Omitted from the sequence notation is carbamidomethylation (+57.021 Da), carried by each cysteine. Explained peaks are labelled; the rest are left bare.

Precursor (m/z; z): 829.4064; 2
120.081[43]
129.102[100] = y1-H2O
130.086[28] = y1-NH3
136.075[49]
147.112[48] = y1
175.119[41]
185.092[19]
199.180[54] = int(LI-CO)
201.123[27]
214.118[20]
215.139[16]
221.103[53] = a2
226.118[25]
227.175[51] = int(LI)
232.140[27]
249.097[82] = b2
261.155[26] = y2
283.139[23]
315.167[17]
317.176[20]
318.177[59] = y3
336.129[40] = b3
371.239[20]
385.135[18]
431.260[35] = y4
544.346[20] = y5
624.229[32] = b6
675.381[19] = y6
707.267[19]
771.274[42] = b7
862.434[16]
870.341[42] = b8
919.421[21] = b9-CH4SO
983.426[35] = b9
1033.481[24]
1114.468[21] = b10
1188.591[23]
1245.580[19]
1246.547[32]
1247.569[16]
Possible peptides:
1. (pyro)-QHSSSNM(ox)VIMLIGNK | 0.99
Mods: cyclisation to pyroglutamate on the N-terminus and oxidation on M7 | Theoretical neutral mass: 1656.7964 Da | Source protein: Putative rab-2,4,14 (G4VRU0) | Position in protein: 106-120 | Neutral mass: 1656.798 Da | Residues the ladder does not order: Q1-H2, S4-N6

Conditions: Sample organism: Schistosoma mansoni. The protease used was trypsin.